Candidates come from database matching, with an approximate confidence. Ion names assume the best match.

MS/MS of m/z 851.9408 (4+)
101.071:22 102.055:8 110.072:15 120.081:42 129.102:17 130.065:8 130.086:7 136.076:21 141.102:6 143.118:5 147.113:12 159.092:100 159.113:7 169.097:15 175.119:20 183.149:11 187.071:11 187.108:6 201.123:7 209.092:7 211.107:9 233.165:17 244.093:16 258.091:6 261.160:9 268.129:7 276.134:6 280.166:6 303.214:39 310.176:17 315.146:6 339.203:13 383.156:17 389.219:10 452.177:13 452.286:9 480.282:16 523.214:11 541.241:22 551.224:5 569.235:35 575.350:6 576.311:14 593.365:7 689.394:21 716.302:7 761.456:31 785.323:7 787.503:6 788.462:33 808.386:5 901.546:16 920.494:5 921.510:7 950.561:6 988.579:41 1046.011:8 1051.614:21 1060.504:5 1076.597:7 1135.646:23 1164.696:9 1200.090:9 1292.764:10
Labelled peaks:
- 101.071: Q immonium
- 102.055: E immonium
- 110.072: H immonium
- 120.081: F immonium
- 129.102: y_1-H2O
- 130.086: y_1-NH3
- 136.076: Y immonium
- 147.113: y_1
- 159.092: W immonium
- 233.165: a_2
- 261.160: b_2
- 310.176: y_2
- 339.203: internal-PALG
- 389.219: b_3
- 452.286: internal-PALGI
- 480.282: y_4
- 593.365: y_5
- 761.456: y_7
- 1076.597: y_10
- 1200.090: b_21-NH3^2
Peptide call: IFQWQNVDLPGGLHQLSFPLSVEPALGIYK + a calcium ion in place of two protons (+37.947 Da) (site open) (confidence 40%)

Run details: The sample was sourced from Rattus norvegicus. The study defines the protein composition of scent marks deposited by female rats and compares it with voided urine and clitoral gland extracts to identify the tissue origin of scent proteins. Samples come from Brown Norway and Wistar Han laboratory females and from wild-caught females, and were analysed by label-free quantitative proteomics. Sample conditions: method: nanoLC-MS/MS, data-dependent acquisition, label-free. For digestion, trypsin was used.